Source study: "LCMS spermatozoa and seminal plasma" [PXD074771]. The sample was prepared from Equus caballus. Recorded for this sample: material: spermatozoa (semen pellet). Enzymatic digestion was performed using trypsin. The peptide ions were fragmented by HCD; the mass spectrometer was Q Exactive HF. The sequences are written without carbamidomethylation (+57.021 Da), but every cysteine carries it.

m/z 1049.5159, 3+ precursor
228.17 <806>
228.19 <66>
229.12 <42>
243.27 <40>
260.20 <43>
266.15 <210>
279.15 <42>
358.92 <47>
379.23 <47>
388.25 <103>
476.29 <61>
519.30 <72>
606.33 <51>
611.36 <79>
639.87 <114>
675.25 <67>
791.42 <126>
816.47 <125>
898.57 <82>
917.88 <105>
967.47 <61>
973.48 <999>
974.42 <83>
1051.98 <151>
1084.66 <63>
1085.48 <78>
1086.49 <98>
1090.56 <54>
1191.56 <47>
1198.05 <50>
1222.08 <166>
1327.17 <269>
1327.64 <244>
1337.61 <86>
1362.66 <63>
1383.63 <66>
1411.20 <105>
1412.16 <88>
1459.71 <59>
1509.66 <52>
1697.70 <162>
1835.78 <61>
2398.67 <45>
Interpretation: LDPPAPLPLVIWHGMGDSCCNPLSMGAIK [0.99]
Mods: only the fixed ones
Molecular formula: C139H220N36O39S4
Monoisotopic mass: 3145.5221 Da
Matched intensity: 51%
Protein: Palmitoyl-protein thioesterase 1 (PPT1, A0A3Q2HPS3)
Organism: Equus caballus
Neutral mass: 3145.526 Da
Fragment matches:
260.20	y2
388.25	y4
519.30	y5
606.33	y6
816.47	y8
1337.61	y12
1509.66	y14
1697.70	y16
917.88	y17 2+
1222.08	y22 2+
1327.17	y24 2+
1362.66	y25 2+
1411.20	y26 2+
1459.71	y27 2+
973.48	y27 3+
229.12	b2
266.15	int. PPA
476.29	int. PPAPL